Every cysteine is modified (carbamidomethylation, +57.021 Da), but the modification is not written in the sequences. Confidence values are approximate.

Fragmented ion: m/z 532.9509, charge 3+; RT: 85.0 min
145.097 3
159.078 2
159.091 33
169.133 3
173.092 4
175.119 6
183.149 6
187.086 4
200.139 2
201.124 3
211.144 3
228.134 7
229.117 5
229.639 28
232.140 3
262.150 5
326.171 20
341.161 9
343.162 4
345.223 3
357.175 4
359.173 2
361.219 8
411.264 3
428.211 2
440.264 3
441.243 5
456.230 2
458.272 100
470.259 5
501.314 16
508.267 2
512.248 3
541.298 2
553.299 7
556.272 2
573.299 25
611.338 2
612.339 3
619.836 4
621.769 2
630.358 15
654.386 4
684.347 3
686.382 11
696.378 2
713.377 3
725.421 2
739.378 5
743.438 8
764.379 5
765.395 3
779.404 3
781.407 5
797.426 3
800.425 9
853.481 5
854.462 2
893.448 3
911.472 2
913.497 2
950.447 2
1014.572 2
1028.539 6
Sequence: ATWPLDLNLDPVSR
Posterior probability: 0.99
Mods: none; Chemical formula: C72H113N19O22
What each peak is: 145.097 = a2 | 159.091 = imm(W) | 173.092 = b2 | 175.119 = y1 | 183.149 = PL-CO internal | 200.139 = LN-CO internal | 201.124 = LD-CO internal | 211.144 = PL internal | 228.134 = LN internal | 229.117 = LD internal | 229.639 = y4 2+ | 262.150 = y2 | 326.171 = PLD internal | 341.161 = b3-H2O | 343.162 = DLN internal | 359.173 = b3 | 361.219 = y3 | 440.264 = y4-H2O | 441.243 = y4-NH3 | 456.230 = b4 | 458.272 = y4 | 512.248 = WPLD internal | 553.299 = PLDLN internal | 556.272 = y5-NH3 | 573.299 = y5 | 619.836 = y11 2+ | 686.382 = y6 | 779.404 = b7-H2O | 797.426 = b7 | 800.425 = y7 | 893.448 = b8-H2O | 911.472 = b8 | 913.497 = y8 | 1028.539 = y9

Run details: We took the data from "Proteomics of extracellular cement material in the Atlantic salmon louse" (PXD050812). The specimen is from Lepeophtheirus salmonis. The sample: material: cement (egg string material); time: adult female; extract: SDS-PAGE gel band at 100 kDa. Enzyme used for proteolysis: trypsin. How were the spectra acquired? On Orbitrap Eclipse, using HCD.